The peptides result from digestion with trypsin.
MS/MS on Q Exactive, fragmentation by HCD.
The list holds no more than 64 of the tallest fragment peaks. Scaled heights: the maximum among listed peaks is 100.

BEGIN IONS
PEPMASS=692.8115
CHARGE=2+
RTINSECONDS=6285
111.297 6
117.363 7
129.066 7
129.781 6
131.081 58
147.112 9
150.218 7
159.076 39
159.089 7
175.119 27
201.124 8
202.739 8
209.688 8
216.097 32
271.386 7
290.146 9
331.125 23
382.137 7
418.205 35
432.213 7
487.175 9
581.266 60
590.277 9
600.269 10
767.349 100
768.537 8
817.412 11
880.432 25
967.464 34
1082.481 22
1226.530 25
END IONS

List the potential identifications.
SAGSDSIWYGADR
ID confidence: 0.99

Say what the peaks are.
175.119,y1
290.146,y2
418.205,y4
581.266,y5
767.349,y6
880.432,y7
967.464,y8
1082.481,y9
159.076,b2
216.097,b3
487.175,b6-H2O
131.081,a2
129.066,AG internal
201.124,SI internal
331.125,AGSD internal

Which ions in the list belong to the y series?
y1, y2, y4, y5, y6, y7, y8 and y9.

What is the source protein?
Chlorophyll a-b binding protein, chloroplastic (PHYPADRAFT_124625, P20866), residues 44 to 56 (shared; other genes: 5).

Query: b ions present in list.
b2 and b3.

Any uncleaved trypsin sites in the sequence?
None present.